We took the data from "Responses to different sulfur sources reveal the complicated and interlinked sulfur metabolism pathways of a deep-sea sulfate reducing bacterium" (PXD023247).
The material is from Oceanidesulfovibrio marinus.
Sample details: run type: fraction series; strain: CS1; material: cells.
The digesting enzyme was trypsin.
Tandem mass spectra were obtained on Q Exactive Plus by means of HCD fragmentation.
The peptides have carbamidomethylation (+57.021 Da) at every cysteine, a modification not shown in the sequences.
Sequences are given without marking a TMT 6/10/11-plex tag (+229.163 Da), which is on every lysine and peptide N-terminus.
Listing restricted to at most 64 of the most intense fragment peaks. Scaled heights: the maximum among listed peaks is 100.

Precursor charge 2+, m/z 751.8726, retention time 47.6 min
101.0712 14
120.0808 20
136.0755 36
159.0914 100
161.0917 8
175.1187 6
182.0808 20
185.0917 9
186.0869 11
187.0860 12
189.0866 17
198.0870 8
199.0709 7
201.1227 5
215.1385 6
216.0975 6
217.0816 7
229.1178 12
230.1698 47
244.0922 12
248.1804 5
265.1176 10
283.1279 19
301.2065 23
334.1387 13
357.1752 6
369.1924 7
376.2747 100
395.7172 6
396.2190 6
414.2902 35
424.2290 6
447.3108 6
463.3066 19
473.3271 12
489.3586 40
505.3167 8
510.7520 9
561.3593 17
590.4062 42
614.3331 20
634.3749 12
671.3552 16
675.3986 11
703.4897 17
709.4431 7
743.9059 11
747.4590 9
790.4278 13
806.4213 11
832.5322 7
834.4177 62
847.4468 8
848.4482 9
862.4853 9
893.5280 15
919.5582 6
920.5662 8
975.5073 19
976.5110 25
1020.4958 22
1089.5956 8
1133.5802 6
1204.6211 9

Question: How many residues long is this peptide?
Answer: Residue count: 11.

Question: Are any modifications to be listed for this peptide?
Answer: Modifications to report: none.

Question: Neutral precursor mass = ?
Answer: Neutral mass = 2 × (m/z − 1.00728) = 1501.731 Da.

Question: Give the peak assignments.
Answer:
159.0914: immonium W
834.4177: b6
230.1698: tag ion
136.0755: immonium Y
301.2065: b1
1020.4958: b7
182.0808: y1
614.3331: b4
283.1279: y2
671.3552: b5
806.4213: a6
265.1176: y2-H2O
1133.5802: b8

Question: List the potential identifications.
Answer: APTDGYWLSTY
Estimated confidence: almost certain
Also possible: none close

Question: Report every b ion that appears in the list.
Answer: b1, b4, b5, b6, b7 and b8.

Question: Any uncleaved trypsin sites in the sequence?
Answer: Zero missed sites.

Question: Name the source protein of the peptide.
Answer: Tripartite tricarboxylate transporter substrate binding protein (DQK91_05190, A0A6P1ZKE3), residues 85 to 95.

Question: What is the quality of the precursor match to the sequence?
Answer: The deviation from the calculated m/z of 751.8719 is +1.0 ppm.